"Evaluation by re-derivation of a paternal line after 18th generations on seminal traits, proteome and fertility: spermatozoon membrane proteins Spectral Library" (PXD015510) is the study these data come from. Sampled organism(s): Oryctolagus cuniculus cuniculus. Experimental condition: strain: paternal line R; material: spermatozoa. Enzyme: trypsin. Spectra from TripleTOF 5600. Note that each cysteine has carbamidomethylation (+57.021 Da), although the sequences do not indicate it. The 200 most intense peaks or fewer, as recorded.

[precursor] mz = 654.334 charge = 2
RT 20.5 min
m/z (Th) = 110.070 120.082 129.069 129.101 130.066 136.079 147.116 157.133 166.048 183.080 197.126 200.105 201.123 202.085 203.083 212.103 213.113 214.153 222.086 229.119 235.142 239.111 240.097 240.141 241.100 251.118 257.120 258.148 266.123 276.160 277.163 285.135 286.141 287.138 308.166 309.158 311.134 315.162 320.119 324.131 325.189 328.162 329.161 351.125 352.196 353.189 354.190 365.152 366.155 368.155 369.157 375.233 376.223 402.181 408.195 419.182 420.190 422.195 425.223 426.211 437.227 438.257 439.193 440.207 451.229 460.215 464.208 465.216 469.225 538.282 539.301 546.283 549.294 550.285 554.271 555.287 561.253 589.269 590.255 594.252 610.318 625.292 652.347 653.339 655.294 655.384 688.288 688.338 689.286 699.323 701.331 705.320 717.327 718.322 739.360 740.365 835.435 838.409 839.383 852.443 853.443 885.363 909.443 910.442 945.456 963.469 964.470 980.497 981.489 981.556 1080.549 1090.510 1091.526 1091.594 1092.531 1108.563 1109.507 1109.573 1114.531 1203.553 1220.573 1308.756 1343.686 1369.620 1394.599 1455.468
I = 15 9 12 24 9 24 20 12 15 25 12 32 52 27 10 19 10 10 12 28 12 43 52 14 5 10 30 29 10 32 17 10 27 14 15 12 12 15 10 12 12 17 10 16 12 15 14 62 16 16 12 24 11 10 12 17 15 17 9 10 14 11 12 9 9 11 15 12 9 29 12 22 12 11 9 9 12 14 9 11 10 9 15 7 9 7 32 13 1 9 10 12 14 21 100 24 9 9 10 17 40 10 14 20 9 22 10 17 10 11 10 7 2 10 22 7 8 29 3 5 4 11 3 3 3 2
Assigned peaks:
- 739.36: y(6)
- 200.11: b(2)
- 276.16: y(2)
- 258.15: y(2)-H2O
- 538.28: y(4)
- 183.08: b(2)-NH3
- 129.10: y(1)-H2O
- 136.08: Imm-Y
- 740.37: y(6) M+1
- 963.47: y(8)-NH3
- 147.12: y(1)
- 328.16: b(3)
- 980.50: y(8)
- 852.44: y(7)
- 439.19: b(4)-NH3
- 311.13: b(3)-NH3
- 964.47: y(8)-NH3 M+1
- 835.44: y(7)-NH3
- 1108.56: y(9)
Putative peptide: AQQQISNYVEK, 99%
Mods: none
Calculated monoisotopic mass: 1306.6517 Da
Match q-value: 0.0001
Source protein: Serpin domain-containing protein (A0A5F9CUK5)
Location: 175-185
Protein's organism: Oryctolagus cuniculus
Neutral mass: 1306.653 Da